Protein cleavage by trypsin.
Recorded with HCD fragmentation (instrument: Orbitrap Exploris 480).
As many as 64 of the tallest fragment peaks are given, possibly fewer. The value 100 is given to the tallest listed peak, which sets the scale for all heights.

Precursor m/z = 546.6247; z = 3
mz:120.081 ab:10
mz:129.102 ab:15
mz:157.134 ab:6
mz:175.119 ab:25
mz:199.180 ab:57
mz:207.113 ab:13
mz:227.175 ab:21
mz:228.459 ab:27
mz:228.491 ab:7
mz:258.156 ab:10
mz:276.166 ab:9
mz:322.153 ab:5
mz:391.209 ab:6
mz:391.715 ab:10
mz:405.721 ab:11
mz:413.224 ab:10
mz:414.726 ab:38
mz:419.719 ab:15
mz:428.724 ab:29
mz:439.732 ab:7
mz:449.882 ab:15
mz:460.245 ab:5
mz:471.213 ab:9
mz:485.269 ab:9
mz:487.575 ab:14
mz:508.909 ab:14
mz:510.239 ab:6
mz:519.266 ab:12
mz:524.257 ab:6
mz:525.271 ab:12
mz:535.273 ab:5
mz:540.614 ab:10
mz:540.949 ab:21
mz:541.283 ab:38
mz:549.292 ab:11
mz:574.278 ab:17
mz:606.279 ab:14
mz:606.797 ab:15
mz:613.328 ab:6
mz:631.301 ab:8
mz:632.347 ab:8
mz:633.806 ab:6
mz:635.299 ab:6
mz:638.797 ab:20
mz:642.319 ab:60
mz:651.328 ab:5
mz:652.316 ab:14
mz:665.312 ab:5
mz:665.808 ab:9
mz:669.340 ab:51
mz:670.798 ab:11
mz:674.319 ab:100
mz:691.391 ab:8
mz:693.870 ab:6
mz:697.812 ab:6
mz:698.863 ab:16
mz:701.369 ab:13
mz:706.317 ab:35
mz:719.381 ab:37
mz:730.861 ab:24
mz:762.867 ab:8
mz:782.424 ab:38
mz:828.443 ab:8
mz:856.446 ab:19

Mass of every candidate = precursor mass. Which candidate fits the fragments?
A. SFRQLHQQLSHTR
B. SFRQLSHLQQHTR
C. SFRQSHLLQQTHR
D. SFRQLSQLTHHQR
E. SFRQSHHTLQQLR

Best fit: B

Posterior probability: 0.99
Fragment ions: imm F 120.081, y1 175.119, y3(2+) 207.113, y2-18 258.156, y2 276.166, b3 391.209, y6(2+) 391.715, y3 413.224, b7-18(2+) 419.719, b7(2+) 428.724, y7(2+) 460.245, b8(2+) 485.269, b4 519.266, y4-17 524.257, prec-18(3+) 540.614, prec-17(3+) 540.949, y4 541.283, b9(2+) 549.292, b10(2+) 613.328, b5 632.347, y5-18 651.328, y5-17 652.316, y5 669.340, a6 691.391, y11-17(2+) 693.870, b6-18 701.369, b6 719.381, y6 782.424, a7 828.443, b7 856.446